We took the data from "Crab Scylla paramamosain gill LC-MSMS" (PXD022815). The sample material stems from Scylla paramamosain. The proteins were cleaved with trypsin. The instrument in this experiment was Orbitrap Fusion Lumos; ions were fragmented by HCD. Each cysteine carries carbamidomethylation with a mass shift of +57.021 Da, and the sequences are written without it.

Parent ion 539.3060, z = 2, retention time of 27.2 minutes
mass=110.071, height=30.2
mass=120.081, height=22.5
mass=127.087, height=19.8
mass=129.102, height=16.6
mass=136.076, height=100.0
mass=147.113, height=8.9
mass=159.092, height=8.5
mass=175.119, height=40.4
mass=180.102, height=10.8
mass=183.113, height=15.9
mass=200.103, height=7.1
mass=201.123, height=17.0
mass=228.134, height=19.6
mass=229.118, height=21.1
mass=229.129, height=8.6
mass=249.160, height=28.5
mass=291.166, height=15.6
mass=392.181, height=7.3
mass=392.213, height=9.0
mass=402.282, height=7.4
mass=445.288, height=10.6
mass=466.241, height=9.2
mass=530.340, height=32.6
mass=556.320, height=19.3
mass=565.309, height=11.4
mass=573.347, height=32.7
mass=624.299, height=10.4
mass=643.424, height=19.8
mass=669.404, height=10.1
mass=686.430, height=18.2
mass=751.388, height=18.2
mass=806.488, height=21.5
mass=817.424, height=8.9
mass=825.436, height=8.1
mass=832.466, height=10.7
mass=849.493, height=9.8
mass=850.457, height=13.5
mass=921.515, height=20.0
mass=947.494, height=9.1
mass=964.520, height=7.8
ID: LDYIQVK[Carbamyl]R, 85%
Precursor mass error: -0.4 ppm
Explained intensity: 47%
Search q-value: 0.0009
Organism: Scylla paramamosain
Peak identities: 136.076: imm. Y | 175.119: y1 | 201.123: a2 | 228.134: internal QV | 229.118: b2 | 392.181: b3 | 445.288: y3 | 556.320: y4-17 | 573.347: y4 | 669.404: y5-17 | 686.430: y5 | 832.466: y6-17 | 849.493: y6 | 947.494: y7-17 | 964.520: y7